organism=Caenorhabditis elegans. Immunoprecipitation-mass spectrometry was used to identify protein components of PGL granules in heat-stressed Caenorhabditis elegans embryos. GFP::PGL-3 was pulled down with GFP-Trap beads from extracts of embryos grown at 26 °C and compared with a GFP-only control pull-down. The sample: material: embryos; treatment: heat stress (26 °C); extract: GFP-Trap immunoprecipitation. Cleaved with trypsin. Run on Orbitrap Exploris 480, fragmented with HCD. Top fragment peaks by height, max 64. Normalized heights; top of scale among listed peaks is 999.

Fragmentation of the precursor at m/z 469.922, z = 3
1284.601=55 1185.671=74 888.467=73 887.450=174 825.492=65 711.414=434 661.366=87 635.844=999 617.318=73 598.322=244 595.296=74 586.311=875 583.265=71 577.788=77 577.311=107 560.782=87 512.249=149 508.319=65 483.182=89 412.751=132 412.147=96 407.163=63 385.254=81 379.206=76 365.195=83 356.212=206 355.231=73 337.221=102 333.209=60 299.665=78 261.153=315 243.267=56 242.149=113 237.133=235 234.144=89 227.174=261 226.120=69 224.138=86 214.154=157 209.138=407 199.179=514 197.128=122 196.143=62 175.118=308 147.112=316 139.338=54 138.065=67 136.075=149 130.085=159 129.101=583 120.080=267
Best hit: HVQRPEEFPLR, very high
Formula: C63H98N20O17; Calculated mass: 1406.7419 Da; Bonds covered: 8 of 10; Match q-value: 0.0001; Protein match: Cell division cycle protein 73 (cdc-73, Q9N5U5); Position in protein: 10-20; Species: Caenorhabditis elegans; Precursor neutral mass: 1406.744 Da
What each peak is: 635.844 y10++, 586.311 y9++, 209.138 a2+, 261.153 b4++, 175.118 y1+, 120.080 immonium F, 237.133 b2+, 887.450 y7+, 512.249 b8++, 577.311 y9-H2O++, 560.782 b9++, 661.366 y5+, 365.195 b3+, 385.254 y3+, 617.318 b10++